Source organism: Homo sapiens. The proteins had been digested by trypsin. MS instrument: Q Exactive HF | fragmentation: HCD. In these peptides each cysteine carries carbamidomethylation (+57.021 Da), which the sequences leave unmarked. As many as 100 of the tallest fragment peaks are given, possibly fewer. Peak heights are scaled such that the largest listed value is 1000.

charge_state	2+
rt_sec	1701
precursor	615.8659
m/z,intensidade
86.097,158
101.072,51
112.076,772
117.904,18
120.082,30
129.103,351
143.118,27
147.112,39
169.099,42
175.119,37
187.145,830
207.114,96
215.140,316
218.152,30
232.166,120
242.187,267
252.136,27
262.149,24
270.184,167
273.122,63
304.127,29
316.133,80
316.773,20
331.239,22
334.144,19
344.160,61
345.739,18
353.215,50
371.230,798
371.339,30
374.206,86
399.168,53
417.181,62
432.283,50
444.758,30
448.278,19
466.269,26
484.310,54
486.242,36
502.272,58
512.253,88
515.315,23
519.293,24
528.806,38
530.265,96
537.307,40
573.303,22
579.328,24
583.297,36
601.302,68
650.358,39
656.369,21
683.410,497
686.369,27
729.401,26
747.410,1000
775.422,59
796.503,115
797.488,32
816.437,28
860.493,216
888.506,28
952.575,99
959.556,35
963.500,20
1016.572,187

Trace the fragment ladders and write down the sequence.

Neutral mass 1229.717 Da (precursor m/z 615.8659, 2+).

y series | from C-terminus | start H2O + H+ (19.018):
y1 147.112: +128.094 = K
y2 218.152: +71.040 = A
y3 331.239: +113.087 = L/I
y4 432.283: +101.044 = T
y5 579.328: +147.045 = M(+15.99)
y6 650.358: +71.030 = A
y7 747.410: +97.052 = P
y8 860.493: +113.083 = L/I
y? 1016.572: +156.079 = a gap that could be G + V
Gap between the last y ion and the whole peptide (MH+): 214.15 = a stretch of undetermined residues

b ions read from the N-terminal end; the starting point is a proton (1.007):
b2 215.140: +214.133 = a gap that could be L/I + T
b? 371.230: +156.090 = a gap that could be R, or G + V
b? 484.310: +113.080 = L/I

Sequence with mass gaps: (214.133 Da)(156.090 Da)LPAM[Oxidation]TLAK. Leu and Ile weigh the same, so both are written L.

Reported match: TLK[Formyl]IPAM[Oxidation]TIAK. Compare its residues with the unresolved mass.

TL weighs 214.132, for the gap of 214.133.
K[Formyl] weighs 156.090, for the gap of 156.090.
Total: 1229.705 Da calculated, 1229.717 Da from the precursor.

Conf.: highly likely
Fragment matches: 86.097 -> imm. L/I; 129.103 -> y1-H2O; 147.112 -> y1; 169.099 -> internal PA; 187.145 -> a2; 215.140 -> b2; 218.152 -> y2; 242.187 -> internal LK[Formyl]-CO; 270.184 -> internal LK[Formyl]; 316.133 -> internal PAM[Oxidation]; 331.239 -> y3; 353.215 -> b3-H2O; 371.230 -> b3; 374.206 -> y7^2+; 417.181 -> internal PAM[Oxidation]T; 432.283 -> y4; 484.310 -> b4; 530.265 -> internal PAM[Oxidation]TI; 579.328 -> y5; 601.302 -> internal PAM[Oxidation]TIA; 650.358 -> y6; 683.410 -> y7-CH4SO; 729.401 -> y7-H2O; 747.410 -> y7; 860.493 -> y8; 1016.572 -> y9